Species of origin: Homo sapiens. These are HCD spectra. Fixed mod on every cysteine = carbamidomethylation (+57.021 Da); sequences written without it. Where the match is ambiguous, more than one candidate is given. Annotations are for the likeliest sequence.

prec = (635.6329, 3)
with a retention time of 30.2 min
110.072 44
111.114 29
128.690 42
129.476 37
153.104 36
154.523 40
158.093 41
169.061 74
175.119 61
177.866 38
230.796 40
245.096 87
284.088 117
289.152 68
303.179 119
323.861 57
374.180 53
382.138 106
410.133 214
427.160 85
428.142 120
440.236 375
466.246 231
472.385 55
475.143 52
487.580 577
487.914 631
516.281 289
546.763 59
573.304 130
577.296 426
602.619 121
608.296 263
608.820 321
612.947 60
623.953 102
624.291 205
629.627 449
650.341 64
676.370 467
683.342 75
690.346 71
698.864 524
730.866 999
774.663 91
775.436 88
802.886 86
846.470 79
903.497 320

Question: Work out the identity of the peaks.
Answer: 175.119 (y1), 303.179 (y2), 440.236 (y3), 577.296 (y4), 289.152 (y4++), 676.370 (y5), 775.436 (y6), 846.470 (y7), 903.497 (y8), 516.281 (y10++), 573.304 (y11++), 608.820 (y12++), 730.866 (y14++), 802.886 (y16++), 698.864 (y14-CH4SO++), 169.061 (b2-NH3), 284.088 (b3-NH3), 427.160 (b5-H2O), 428.142 (b5-NH3), 158.093 (a2), 629.627 (precursor-H2O+++), 245.096 (int PM[Oxidation]), 110.072 (imm. H)

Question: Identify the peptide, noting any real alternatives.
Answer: QGDGSPM[Oxidation]ANGAGAVVHHQR (confident, 99%)